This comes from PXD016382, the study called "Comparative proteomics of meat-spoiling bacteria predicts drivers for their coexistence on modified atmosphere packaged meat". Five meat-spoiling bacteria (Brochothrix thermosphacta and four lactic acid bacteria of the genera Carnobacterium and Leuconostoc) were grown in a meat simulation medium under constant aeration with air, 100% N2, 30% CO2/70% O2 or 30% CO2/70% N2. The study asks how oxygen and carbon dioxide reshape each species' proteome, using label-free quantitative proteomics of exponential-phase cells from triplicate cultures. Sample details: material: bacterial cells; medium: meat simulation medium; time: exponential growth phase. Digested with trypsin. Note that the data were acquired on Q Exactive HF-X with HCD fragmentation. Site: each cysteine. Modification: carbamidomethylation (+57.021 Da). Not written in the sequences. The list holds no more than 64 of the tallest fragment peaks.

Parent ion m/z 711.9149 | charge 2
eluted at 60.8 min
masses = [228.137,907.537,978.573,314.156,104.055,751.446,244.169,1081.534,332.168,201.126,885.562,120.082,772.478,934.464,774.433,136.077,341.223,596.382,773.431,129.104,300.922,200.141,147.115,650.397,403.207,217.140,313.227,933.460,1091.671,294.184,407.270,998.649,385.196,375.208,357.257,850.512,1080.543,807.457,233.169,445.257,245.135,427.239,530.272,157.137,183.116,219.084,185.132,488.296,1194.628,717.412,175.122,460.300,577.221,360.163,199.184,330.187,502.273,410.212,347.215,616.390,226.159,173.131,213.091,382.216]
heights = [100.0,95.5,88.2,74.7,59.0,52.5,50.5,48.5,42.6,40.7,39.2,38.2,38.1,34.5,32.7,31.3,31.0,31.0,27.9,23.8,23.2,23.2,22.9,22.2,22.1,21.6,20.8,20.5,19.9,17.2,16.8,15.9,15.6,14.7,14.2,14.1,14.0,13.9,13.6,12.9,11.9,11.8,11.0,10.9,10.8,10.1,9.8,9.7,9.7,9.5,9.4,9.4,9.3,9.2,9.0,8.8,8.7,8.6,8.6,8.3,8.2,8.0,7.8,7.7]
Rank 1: LSMLAGVTGSVLFK
Certainty: 0.99
Lower-ranked matches: n/a
Theoretical neutral mass: 1421.7952 Da
Error: +14.1 ppm
Share of listed intensity explained: 57%
Cleavages seen: 10 of 13
Source protein: DUF4828 domain-containing protein (RAK27_01815, A0AAW9K0U6)
Protein positions: 13-26
Organism: Carnobacterium maltaromaticum
Observed mass: 1421.815 Da
Order not fixed by the main ion series: L1-S2, G9-V11
Ion assignments: 228.137 (internal AGV) | 907.537 (y9) | 978.573 (y10) | 314.156 (b3-H2O) | 104.055 (immonium M) | 751.446 (y7) | 332.168 (b3) | 201.126 (b2) | 120.082 (immonium F) | 341.223 (internal LAGV) | 773.431 (b8) | 129.104 (y1-H2O) | 147.115 (y1) | 650.397 (y6) | 403.207 (internal SMLA) | 217.140 (internal ML-CO) | 294.184 (y2) | 407.270 (y3) | 850.512 (y8) | 445.257 (b4) | 245.135 (internal ML) | 427.239 (b4-H2O) | 157.137 (internal LA-CO) | 183.116 (b2-H2O) | 219.084 (internal SM) | 185.132 (internal LA) | 173.131 (a2)